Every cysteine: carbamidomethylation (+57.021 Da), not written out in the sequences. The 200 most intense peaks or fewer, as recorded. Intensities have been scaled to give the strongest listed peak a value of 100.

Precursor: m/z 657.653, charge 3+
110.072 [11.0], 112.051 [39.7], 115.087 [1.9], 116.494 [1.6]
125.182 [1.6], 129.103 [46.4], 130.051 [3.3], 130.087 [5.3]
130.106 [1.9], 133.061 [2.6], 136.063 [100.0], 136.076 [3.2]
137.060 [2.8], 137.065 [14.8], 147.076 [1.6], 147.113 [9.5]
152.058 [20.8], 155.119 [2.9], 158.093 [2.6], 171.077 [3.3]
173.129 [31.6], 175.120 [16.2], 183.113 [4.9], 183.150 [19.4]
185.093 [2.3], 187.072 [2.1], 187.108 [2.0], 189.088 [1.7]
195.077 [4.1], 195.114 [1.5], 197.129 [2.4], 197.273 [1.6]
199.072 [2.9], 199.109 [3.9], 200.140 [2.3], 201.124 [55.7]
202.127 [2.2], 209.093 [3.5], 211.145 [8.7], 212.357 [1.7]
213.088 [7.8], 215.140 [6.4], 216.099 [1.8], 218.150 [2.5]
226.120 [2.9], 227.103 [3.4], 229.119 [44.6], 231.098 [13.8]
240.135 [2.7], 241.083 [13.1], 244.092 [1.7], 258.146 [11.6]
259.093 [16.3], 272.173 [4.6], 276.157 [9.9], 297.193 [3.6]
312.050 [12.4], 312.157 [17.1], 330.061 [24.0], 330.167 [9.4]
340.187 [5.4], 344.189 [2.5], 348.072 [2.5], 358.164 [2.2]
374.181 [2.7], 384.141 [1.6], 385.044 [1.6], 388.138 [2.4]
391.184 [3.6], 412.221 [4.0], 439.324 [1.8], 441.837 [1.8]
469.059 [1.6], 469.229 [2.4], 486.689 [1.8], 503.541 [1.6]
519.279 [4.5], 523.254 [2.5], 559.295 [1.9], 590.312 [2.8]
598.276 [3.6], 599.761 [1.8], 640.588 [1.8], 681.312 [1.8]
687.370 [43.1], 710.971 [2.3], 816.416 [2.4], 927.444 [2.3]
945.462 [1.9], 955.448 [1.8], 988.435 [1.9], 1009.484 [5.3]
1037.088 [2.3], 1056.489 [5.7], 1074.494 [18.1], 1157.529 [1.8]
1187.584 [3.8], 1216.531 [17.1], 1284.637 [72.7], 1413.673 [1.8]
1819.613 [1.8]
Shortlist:
#1 VETVEEPIEEEPAKDEK [confident, 99%]
Molecular formula: C84H135N19O35
Intensity explained: 45%
Cleavages seen: 14 of 16
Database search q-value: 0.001
Source protein: Histidine kinase/HSP90-like ATPase domain-containing protein (A0A913XNS9)
Residues: 293-309
Organism: Exaiptasia diaphana
Stretches of unproven order: V1-E2, V4-E5
Identified fragments: 129.103 (y1-18), 130.087 (y1-17), 130.106 (y1-18+i), 147.113 (y1), 201.124 (a2), 202.127 (a2+i), 229.119 (b2), 258.146 (y2-18), 276.157 (y2), 297.193 (int PAK), 312.157 (b3-18), 330.167 (b3), 340.187 (int EPI), 344.189 (y6^2), 358.164 (int VEE), 388.138 (int EEE), 391.184 (y3), 412.221 (int PAKD), 469.229 (int EEPI), 519.279 (y4), 590.312 (y5), 598.276 (int PIEEE), 687.370 (y6), 816.416 (y7), 927.444 (y8-18), 945.462 (y8), 1056.489 (y9-18), 1074.494 (y9), 1187.584 (y10), 1284.637 (y11), 1413.673 (y12)

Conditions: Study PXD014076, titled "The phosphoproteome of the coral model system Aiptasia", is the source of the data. The sample is from Exaiptasia diaphana. Recorded for this sample: material: whole anemones; extract: TiO2 phosphopeptide enrichment after high pH fractionation. Digestion enzyme: trypsin. Fragments with a clear isotope pattern were recalculated as singly charged ions.